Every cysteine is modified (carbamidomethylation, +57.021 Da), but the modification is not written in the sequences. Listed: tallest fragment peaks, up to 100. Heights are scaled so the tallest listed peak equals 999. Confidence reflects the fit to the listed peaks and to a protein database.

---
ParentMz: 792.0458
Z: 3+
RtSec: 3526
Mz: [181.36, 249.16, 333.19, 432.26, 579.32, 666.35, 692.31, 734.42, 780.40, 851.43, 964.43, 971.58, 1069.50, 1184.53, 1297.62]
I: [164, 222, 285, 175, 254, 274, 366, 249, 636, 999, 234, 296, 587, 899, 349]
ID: ICDFGVSGQLIDSMANSFVGTR (secure, 99%)
Error: +2.6 ppm
Share of listed intensity explained: 84%
Bond coverage: 11 of 21
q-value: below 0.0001
Protein: mitogen-activated protein kinase kinase (NEZAVI_LOCUS15563, A0A9P0HV55)
Observed mass: 2373.116 Da
Annotation: 333.19 y3, 432.26 y4, 579.32 y5, 666.35 y6, 692.31 b6, 780.40 y7, 851.43 y8, 964.43 b9, 1069.50 y10, 1184.53 y11, 1297.62 y12

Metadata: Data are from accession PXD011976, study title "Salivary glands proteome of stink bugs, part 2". Source species: Nezara viridula. Recorded for this sample: material: salivary glands; sex and stage: mature female; extract: soluble protein extract, trypsin digest. Protein digestion was performed with trypsin. Acquisition instrument: Q Exactive Plus.